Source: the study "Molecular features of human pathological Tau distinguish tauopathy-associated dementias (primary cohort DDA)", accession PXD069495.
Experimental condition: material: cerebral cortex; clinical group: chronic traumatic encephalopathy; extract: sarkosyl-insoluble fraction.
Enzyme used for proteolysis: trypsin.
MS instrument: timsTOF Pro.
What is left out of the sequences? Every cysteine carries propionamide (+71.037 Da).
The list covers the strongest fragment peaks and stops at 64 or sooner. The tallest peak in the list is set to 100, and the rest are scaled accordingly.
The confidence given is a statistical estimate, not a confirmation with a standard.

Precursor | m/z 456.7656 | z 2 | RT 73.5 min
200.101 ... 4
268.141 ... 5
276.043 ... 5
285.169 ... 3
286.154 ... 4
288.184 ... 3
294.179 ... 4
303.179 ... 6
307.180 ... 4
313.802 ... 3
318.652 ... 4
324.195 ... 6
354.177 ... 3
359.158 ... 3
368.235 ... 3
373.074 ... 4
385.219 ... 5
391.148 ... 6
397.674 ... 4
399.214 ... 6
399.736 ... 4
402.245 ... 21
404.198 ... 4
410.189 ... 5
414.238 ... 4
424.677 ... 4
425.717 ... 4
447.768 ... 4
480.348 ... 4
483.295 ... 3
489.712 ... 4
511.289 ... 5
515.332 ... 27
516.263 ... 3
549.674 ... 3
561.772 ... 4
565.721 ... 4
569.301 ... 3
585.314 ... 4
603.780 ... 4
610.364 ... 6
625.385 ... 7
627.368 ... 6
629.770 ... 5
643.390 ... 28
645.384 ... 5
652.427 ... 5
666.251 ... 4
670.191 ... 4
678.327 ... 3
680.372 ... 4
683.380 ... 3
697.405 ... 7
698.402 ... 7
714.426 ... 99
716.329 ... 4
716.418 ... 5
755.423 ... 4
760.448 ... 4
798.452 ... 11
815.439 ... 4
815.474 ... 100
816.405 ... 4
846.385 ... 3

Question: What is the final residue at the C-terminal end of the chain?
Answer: Arginine, symbol R.

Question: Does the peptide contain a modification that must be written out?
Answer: None to report.

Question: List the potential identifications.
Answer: PTAQLVQR
Estimated confidence: very strong
Competing matches: none

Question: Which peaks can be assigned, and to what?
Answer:
- y(7), 815.47
- y(6), 714.43
- y(5), 643.39
- y(4), 515.33
- y(3), 402.25
- y(7)-NH3, 798.45
- y(6)-NH3, 697.41
- y(2), 303.18
- b(6), 610.36
- y(3)-NH3, 385.22
- b(5), 511.29
- TAQL internal, 414.24
- y(2)-NH3, 286.15
- precursor-H2O^2, 447.77
- y(2)-H2O, 285.17
- a(5), 483.30

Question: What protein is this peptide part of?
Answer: Proteasome subunit alpha type-2 (PSMA2, P25787), residues 106 to 113.

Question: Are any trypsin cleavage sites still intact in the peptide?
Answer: No missed sites.

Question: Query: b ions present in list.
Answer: b5 and b6.

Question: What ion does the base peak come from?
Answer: Identity of m/z 815.474: y(7) - the last 7 residues (TAQLVQR), charge 1+.